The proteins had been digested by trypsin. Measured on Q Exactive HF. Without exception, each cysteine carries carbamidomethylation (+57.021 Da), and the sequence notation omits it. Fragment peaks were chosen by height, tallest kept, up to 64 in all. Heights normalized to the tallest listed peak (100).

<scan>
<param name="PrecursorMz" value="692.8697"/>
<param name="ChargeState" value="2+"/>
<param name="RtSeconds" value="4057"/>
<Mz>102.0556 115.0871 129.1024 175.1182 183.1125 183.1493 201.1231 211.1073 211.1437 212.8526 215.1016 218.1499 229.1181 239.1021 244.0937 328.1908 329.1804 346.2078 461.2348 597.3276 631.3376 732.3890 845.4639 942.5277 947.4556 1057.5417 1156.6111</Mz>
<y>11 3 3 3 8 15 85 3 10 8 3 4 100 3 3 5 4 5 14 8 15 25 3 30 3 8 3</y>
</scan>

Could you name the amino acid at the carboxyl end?
Lysine (K).

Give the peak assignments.
218.1499 [y2] | 346.2078 [y3] | 461.2348 [y4] | 631.3376 [y6] | 732.3890 [y7] | 845.4639 [y8] | 942.5277 [y9] | 1057.5417 [y10] | 1156.6111 [y11] | 229.1181 [b2] | 328.1908 [b3] | 129.1024 [y1-H2O] | 329.1804 [y3-NH3] | 211.1073 [b2-H2O] | 201.1231 [a2] | 183.1493 [PL-CO internal] | 211.1437 [PL internal] | 215.1016 [VD internal] | 244.0937 [DQ internal] | 597.3276 [PLTGID internal] | 102.0556 [immonium E]

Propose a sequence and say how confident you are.
VEVDPLTGIDQAK
Match confidence: 0.99
Runners-up: none